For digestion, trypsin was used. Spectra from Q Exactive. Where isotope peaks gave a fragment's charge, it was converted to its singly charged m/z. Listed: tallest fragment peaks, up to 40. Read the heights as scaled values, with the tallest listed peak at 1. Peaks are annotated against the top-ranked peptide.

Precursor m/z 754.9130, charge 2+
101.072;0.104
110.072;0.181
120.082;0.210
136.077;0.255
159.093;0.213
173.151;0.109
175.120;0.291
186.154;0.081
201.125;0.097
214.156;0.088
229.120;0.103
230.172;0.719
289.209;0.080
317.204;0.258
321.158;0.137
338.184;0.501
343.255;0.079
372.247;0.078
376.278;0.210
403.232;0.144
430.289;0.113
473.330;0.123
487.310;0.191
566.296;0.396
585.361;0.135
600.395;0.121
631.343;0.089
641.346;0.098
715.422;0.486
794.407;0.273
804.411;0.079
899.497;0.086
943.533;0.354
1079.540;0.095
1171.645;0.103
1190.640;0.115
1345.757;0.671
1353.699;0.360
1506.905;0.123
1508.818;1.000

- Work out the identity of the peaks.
  338.184 = y2+; 566.296 = y4+; 794.407 = y6+; 1079.540 = y9+; 317.204 = b1+; 430.289 = b2+; 487.310 = b3+; 600.395 = b4+; 715.422 = b5+; 943.533 = b7+; 1171.645 = b9+; 321.158 = y2-NH3+; 289.209 = a1+; 1508.818 = prec+; 136.077 = imm. Y; 230.172 = cleaved tag

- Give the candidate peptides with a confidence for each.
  {"[TMT6plex]-SLGIDIDLDRY": "99%"}

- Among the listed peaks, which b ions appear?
  b1, b2, b3, b4, b5, b7 and b9.